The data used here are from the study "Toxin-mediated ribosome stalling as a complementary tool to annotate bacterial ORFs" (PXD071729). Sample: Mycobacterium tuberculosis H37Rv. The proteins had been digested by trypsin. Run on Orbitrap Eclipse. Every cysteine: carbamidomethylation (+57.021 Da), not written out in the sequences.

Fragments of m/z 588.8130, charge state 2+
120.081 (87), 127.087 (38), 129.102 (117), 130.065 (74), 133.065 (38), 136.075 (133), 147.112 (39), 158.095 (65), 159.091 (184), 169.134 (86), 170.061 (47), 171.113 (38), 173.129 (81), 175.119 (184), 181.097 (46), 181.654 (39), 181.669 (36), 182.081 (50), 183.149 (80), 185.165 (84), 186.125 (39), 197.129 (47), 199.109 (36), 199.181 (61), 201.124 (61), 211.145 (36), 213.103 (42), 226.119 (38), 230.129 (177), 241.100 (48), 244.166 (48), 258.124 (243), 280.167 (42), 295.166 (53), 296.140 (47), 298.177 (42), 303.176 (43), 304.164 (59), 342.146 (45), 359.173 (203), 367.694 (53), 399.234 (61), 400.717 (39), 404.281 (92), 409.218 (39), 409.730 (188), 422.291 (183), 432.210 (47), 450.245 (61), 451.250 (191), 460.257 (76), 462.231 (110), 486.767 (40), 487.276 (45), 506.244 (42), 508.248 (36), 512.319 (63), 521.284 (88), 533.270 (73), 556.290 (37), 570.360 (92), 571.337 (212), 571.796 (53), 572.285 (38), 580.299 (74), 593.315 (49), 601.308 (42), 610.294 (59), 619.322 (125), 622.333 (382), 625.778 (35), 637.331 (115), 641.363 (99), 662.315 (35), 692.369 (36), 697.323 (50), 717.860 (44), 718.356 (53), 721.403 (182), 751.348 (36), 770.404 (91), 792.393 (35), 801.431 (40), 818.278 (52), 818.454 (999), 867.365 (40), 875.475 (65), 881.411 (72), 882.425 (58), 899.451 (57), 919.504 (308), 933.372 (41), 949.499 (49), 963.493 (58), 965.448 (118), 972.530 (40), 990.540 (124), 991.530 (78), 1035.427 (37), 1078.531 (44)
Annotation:
175.119 y1 +R
303.176 y2 +Q
450.245 y3 +F
521.284 y4 +A
622.333 y5 +T
721.403 y6 +V
818.454 y7 +P
409.730 y7²⁺
919.504 y8 +T
460.257 y8²⁺
990.540 y9 +A
258.124 b2 +WA
359.173 b3 +T
158.095 y1-NH3
801.431 y7-NH3
451.250 y8-H2O²⁺
972.530 y9-H2O
486.767 y9-H2O²⁺
230.129 a2
580.299 p-NH3²⁺
169.134 internal PV-CO
171.113 internal TP-CO
173.129 internal VT-CO
181.097 internal TP-H2O
197.129 internal PV
199.109 internal TP
201.124 internal VT
280.167 internal TPV-H2O
298.177 internal TPV
120.081 imm F
159.091 imm W
Top hit: WATPVTAFQR, probability 0.99
PTMs: none; Matched intensity: 51%
Likely co-fragmented peptide: RLEIEEM(+15.99)ALSKEEDEASAER, charge 4, m/z 588.53; its peaks: y2 304.164, b3 399.234, y4 462.231, b4 512.319, y5 533.270, b5 641.363, y6 662.315, b6 770.404, y9 1035.427